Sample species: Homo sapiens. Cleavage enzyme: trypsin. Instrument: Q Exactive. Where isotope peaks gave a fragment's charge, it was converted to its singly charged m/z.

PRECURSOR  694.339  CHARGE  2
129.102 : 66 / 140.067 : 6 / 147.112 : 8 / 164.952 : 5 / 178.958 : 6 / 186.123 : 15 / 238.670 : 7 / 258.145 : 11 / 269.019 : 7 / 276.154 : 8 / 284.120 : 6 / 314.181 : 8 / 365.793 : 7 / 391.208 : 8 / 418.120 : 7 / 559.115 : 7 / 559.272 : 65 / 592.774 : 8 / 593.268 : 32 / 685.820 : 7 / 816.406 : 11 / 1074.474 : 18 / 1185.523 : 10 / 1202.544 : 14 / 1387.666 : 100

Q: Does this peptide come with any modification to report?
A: None.

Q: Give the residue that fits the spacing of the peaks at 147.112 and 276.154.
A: gap=129.042; residue=glutamate (E); residue mass=129.043

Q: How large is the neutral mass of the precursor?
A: First m/z − 1.00728, then × 2: 1386.663 Da.

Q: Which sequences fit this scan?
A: GKQEEEKPGEEK
P(correct): 0.99

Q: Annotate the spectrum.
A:
mz,ion
129.10,y1-H2O
147.11,y1
186.12,b2
258.15,y2-H2O
276.15,y2
284.12,int PGE
314.18,b3
559.27,y5
592.77,y10-H2O²⁺
593.27,y10-NH3²⁺
685.82,prec-NH3²⁺
816.41,y7
1185.52,y10-NH3
1202.54,y10
1387.67,prec

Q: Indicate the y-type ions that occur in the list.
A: y1, y2, y5, y7 and y10.